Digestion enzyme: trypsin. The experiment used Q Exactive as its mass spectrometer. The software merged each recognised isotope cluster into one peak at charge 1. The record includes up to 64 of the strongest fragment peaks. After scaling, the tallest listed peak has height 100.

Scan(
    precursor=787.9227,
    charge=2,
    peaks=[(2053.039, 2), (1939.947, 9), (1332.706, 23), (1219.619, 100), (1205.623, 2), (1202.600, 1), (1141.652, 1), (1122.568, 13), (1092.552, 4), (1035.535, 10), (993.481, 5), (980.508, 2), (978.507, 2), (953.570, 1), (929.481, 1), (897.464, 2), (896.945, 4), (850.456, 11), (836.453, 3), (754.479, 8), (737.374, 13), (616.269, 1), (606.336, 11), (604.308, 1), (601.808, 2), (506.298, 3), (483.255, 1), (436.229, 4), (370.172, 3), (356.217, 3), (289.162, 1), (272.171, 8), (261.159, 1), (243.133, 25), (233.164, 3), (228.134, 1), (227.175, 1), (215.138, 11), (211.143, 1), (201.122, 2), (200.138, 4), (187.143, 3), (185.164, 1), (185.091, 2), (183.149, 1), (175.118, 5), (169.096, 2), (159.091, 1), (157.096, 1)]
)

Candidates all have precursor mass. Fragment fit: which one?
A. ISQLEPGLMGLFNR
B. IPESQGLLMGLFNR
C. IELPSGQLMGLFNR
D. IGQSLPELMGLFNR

(C)

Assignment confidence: 99%
Annotated peaks: 175.118: y1, 289.162: y2, 436.229: y3, 606.336: y5, 737.374: y6, 850.456: y7, 978.507: y8, 1035.535: y9, 1122.568: y10, 1219.619: y11, 1332.706: y12, 243.133: b2, 356.217: b3, 1202.600: y11-NH3, 215.138: a2, 157.096: internal-PS-CO, 183.149: internal-LP-CO, 185.091: internal-PS, 211.143: internal-LP, 233.164: internal-LF-CO, 261.159: internal-LF, 370.172: internal-PSGQ, 483.255: internal-PSGQL